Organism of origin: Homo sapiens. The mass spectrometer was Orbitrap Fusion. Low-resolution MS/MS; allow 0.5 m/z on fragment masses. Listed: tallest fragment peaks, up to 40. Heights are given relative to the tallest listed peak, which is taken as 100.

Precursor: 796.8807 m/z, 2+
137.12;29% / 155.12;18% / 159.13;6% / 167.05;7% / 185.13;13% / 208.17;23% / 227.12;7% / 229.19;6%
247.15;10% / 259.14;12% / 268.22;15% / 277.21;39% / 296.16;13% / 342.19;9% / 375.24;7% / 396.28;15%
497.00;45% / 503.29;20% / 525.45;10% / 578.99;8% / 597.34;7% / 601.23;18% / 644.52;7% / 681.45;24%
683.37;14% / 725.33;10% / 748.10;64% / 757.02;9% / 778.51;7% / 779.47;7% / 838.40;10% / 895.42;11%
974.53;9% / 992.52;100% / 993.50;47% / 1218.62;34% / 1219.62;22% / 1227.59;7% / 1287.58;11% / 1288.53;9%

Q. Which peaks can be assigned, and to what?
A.
y1 155.12
y2 268.22
y4 396.28
y5 525.45
y7 683.37
y7^2 342.19
y9 895.42
y10 992.52
y10^2 497.00
y12 1218.62
b2 208.17
b3 375.24
b5 601.23
y1-H2O 137.12
y10-H2O 974.53
y13-H3PO4 1287.58
y13-H3PO4^2 644.52
b3-H3PO4 277.21
b5-H3PO4 503.29
b7-NH3 778.51
b12-H3PO4^2 578.99
b13-H3PO4 1227.59
precursor-H3PO4^2 748.10
y10 M+1 993.50
y12 M+1 1219.62
y13-H3PO4 M+1 1288.53

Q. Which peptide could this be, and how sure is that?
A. K[+8.0142]AS[+79.9663]PEPPDSAEGALK[+8.0142] - almost certain

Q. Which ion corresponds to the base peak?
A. m/z 992.52 corresponds to y10, i.e. the last 10 residues (PPDSAEGALK), charge 1+.